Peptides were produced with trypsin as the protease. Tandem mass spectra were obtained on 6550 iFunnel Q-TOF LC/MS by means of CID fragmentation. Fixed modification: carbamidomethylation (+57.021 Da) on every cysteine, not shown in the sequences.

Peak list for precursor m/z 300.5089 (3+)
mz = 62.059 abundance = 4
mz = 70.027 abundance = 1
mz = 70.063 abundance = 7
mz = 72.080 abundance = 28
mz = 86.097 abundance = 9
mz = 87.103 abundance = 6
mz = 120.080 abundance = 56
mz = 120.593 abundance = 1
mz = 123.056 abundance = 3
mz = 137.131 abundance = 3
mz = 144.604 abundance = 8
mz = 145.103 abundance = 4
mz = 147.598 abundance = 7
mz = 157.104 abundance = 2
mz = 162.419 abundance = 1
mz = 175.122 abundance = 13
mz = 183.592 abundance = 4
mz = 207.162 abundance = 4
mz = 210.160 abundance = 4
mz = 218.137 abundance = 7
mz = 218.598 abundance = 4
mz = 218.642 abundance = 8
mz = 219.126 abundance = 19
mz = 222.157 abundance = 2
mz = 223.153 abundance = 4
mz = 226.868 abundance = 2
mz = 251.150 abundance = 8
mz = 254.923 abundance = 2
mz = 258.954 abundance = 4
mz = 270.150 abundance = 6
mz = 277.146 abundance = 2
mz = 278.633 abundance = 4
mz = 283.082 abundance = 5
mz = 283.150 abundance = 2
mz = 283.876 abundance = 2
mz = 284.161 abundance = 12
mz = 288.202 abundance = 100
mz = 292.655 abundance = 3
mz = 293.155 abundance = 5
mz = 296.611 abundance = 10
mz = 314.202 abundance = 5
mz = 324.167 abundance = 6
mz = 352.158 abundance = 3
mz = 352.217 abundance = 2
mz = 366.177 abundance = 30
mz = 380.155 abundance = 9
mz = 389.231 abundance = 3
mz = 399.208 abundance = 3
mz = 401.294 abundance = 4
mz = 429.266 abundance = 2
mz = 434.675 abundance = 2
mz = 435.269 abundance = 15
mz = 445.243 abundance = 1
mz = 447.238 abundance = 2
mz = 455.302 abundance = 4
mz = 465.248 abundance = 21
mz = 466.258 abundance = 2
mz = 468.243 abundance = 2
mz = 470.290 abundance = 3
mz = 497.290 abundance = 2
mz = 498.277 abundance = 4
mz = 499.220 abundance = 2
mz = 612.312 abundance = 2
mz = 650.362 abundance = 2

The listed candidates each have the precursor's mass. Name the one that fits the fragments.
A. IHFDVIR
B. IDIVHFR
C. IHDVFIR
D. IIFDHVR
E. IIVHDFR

Candidate C.

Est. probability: 0.85
Interpreted peaks:
288.202 y2
120.080 immonium F
366.177 b3
72.080 immonium V
465.248 b4
435.269 y3
175.122 y1
86.097 immonium L/I
144.604 y2 2+
251.150 b2
218.137 y3 2+
223.153 a2
183.592 b3 2+
352.158 internal-HDV
612.312 b5
447.238 b4-H2O